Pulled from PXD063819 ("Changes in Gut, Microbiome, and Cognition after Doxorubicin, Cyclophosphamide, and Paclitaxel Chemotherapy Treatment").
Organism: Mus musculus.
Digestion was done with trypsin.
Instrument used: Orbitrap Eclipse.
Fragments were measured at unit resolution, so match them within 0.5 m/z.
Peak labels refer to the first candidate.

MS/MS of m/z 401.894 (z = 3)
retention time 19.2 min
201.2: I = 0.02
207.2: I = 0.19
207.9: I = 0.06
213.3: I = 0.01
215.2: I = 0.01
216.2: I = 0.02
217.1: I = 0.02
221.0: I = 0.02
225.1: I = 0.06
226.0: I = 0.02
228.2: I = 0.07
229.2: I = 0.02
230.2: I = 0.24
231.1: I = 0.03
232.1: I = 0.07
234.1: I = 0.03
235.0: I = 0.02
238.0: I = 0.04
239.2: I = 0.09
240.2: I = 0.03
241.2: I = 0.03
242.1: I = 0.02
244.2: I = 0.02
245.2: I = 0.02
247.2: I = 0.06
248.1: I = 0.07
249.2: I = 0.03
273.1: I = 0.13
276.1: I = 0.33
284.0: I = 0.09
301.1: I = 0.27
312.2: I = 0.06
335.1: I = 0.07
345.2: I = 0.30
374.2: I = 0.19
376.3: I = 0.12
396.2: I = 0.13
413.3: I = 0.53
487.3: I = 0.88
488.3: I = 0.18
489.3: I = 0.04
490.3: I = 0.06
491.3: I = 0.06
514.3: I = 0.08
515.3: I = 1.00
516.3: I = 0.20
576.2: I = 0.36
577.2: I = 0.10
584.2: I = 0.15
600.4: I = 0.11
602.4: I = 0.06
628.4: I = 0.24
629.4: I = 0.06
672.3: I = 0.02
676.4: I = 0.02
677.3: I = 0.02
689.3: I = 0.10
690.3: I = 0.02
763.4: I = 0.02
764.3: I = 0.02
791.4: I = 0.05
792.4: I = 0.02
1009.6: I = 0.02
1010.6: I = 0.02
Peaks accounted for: y2 +TR at 276.1 | y3 +H at 413.3 | y3^2 at 207.2 | y4 +Y at 576.2 | y5 +L at 689.3 | b4 at 628.4 | b5 +Y at 791.4 | a2 at 374.2 | a3 at 487.3 | b1 or y5^2 at 345.2 | b3 or b7^2 at 515.3 | y4 M+1 at 577.2 | b4 M+1 at 629.4 | y5 M+1 at 690.3 | b5 M+1 at 792.4
Match: (+229.16)-DGLLYHTR (near certain, 99%)
Modified residues: a TMT 6/10/11-plex tag on the N-terminus; Formula: C51[13C]4H87N14[15N]O15; Calculated monoisotopic mass: 1202.6611 Da; Residues the ladder does not order: D1-L3, T7-R8